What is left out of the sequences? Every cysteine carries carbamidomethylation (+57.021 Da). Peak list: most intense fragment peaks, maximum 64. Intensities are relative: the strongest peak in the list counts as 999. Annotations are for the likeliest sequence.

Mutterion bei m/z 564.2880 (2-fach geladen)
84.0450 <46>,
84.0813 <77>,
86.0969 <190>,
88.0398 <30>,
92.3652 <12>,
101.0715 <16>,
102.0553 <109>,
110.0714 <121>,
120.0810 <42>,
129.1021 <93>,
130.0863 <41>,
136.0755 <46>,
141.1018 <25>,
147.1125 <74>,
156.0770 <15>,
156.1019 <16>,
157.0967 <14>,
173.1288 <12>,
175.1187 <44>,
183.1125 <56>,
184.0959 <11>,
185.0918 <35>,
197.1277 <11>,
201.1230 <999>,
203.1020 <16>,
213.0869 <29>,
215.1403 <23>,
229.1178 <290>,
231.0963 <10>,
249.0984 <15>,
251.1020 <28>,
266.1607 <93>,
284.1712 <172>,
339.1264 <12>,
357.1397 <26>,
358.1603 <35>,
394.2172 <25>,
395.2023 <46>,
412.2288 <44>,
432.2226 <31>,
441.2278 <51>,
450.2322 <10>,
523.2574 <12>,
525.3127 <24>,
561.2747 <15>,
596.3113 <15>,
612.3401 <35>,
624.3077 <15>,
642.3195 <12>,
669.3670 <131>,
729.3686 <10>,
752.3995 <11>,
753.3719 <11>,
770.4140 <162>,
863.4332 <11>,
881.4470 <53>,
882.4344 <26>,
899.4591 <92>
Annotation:
147.1125  y_1
284.1712  y_2
412.2288  y_3
525.3127  y_4
612.3401  y_5
669.3670  y_6
770.4140  y_7
899.4591  y_8
450.2322  y_8 2+
229.1178  b_2
358.1603  b_3
129.1021  y_1-H2O
130.0863  y_1-NH3
266.1607  y_2-H2O
394.2172  y_3-H2O
395.2023  y_3-NH3
752.3995  y_7-H2O
881.4470  y_8-H2O
882.4344  y_8-NH3
441.2278  y_8-H2O 2+
88.0398  a_1
201.1230  a_2
203.1020  internal-ET-CO
213.0869  internal-ET-H2O
231.0963  internal-ET
84.0450  imm E-H2O
84.0813  imm K-NH3
86.0969  imm L/I
101.0715  imm Q
102.0553  imm E
110.0714  imm H
Suggested sequence: DLETGSLQHK (prob. 99%)
Molecular formula: C47H78N14O18 | Monoisotopic mass: 1126.5619 Da | Precursor error: -0.4 ppm | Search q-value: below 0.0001 | Species: Glycine max | Stretches of unproven order: D1-L2

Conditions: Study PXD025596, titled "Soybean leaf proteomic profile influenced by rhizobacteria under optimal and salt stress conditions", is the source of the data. The sample derives from Glycine max. Experimental condition: material: leaf; setting: growth chamber, vermiculite; time: 28 days after planting. Protein digestion was performed with trypsin. Which instrument? Q Exactive HF.